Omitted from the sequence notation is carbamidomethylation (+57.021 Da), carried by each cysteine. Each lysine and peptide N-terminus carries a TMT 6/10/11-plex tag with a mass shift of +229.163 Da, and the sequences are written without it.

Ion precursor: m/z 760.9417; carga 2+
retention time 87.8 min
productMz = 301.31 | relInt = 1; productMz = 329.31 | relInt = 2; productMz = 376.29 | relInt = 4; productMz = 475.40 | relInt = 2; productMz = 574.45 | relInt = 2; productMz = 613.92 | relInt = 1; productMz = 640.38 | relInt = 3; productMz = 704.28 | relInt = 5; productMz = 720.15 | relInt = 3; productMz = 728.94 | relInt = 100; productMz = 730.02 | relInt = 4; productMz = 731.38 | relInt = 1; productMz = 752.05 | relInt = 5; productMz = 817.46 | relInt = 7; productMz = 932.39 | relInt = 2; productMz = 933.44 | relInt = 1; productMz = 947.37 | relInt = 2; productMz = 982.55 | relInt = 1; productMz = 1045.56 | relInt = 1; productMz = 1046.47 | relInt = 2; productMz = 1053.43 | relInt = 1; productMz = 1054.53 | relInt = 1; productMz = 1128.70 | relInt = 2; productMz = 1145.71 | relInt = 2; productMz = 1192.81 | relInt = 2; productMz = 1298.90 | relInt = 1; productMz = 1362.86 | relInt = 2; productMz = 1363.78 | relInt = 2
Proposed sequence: VM[Oxidation]IDNEVVK
Conf.: 0.99
Monoisotopic mass: 1519.8686 Da
Error: +0.2 ppm
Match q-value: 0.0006
Source protein: Calnexin (PAPYR_413, A0ABQ8UVM9)
Organism: Paratrimastix pyriformis
Observed mass: 1519.869 Da
Peak labels: y1 = 376.29, y2 = 475.40, y3 = 574.45, b4 = 704.28, precursor-H2O²⁺ = 752.05, y5 = 817.46, b8-NH3 = 1128.70

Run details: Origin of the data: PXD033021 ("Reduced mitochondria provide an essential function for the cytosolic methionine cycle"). The sample originates from Paratrimastix pyriformis. Sample details: material: cells; tmt channels: differential centrifugation subcellular fractions (LOPIT). The digest was prepared with trypsin. Mass spectrometer Orbitrap Fusion, fragmentation CID. MS2 resolution: low (0.5 m/z tolerance).